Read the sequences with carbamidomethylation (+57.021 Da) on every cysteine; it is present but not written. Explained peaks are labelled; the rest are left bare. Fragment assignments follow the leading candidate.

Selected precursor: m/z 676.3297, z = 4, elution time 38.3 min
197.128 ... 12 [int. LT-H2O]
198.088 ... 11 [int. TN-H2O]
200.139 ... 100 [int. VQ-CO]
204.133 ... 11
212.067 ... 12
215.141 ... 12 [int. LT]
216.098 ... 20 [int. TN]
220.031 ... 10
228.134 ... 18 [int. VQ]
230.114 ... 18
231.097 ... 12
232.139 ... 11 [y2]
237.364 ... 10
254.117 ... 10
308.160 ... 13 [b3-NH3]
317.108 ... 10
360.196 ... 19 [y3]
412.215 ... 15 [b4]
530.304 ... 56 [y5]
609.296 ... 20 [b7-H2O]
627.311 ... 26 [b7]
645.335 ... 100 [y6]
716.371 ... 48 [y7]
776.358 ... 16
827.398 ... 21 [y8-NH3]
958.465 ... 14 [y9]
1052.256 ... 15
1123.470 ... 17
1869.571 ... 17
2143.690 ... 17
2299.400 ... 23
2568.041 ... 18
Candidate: NPISGSAFNNATNNQLTNQAN[Deamidated]AVQGR
Conf.: fairly confident, 90%
Other possibilities: none
Error: +3.4 ppm
Protein match: Adhesin (alpA, A0PAR4)
Position in protein: 279-304
Species: Helicobacter pylori
Precursor neutral mass: 2701.290 Da

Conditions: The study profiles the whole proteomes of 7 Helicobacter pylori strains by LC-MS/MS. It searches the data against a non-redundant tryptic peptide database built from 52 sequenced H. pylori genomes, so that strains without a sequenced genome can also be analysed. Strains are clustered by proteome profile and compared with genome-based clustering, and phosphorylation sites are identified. Recorded for this sample: organism: Helicobacter pylori. Proteins were proteolysed with trypsin.